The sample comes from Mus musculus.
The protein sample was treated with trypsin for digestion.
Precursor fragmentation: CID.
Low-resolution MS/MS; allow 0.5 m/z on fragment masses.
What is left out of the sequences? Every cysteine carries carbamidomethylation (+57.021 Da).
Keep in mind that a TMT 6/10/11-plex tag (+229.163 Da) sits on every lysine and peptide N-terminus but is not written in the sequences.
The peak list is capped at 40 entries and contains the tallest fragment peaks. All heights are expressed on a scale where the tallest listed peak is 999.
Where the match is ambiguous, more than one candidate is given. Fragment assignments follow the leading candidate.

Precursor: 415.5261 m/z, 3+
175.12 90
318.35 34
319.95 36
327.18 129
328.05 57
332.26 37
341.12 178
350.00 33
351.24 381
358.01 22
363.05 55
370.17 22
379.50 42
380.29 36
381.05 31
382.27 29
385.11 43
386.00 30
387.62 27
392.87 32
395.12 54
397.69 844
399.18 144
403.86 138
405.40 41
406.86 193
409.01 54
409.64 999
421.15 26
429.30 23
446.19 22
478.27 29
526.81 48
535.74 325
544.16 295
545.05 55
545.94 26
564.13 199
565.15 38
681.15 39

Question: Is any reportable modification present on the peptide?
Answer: None to report.

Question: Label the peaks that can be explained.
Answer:
175.12 → y1
403.86 → y3
564.13 → y4
351.24 → y5^2
358.01 → b1
429.30 → b2
544.16 → b3
681.15 → b4
341.12 → b4^2
421.15 → b5^2
478.27 → b6^2
535.74 → b7^2
409.64 → parent-H2O^3
545.05 → b3 M+1
565.15 → y4 M+1

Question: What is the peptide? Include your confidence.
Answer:
#1 QADHCNDR | 0.99

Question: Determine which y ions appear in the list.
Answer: y1, y3, y4 and y5.

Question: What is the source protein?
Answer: DIS3-like exonuclease 2 (Dis3l2, Q8CI75), residues 733 to 740.

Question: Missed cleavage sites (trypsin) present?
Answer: Zero.